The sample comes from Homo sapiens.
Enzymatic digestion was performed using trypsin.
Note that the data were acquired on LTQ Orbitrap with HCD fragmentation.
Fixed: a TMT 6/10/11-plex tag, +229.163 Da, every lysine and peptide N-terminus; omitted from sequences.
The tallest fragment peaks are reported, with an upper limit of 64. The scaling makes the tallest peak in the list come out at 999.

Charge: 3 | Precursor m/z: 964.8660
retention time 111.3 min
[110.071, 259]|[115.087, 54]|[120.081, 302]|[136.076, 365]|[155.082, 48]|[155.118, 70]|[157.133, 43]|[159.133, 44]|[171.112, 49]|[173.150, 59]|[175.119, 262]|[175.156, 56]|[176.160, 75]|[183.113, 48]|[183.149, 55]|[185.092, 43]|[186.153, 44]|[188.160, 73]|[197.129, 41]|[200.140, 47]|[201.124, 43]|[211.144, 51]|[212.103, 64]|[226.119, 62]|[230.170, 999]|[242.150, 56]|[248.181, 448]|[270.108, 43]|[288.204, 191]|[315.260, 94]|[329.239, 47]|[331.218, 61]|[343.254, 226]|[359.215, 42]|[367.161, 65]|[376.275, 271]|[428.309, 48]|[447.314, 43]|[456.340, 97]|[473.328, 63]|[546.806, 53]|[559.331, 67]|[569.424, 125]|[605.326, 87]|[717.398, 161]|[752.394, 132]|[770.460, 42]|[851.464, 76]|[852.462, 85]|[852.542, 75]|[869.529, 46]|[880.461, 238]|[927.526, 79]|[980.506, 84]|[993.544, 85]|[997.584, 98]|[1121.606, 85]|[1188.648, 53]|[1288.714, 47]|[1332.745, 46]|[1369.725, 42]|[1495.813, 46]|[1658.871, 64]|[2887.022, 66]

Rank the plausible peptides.
LTDTGYLQLYYEQGLEKPFR
Probability: 0.90
Competing matches: none close

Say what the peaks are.
* 175.119 = y1
* 1332.745 = y9
* 1495.813 = y10
* 1658.871 = y11
* 343.254 = b1
* 559.331 = b3
* 717.398 = b5
* 880.461 = b6
* 993.544 = b7
* 1121.606 = b8
* 315.260 = a1
* 852.462 = a6
* 120.081 = immonium F
* 136.076 = immonium Y
* 230.170 = intact tag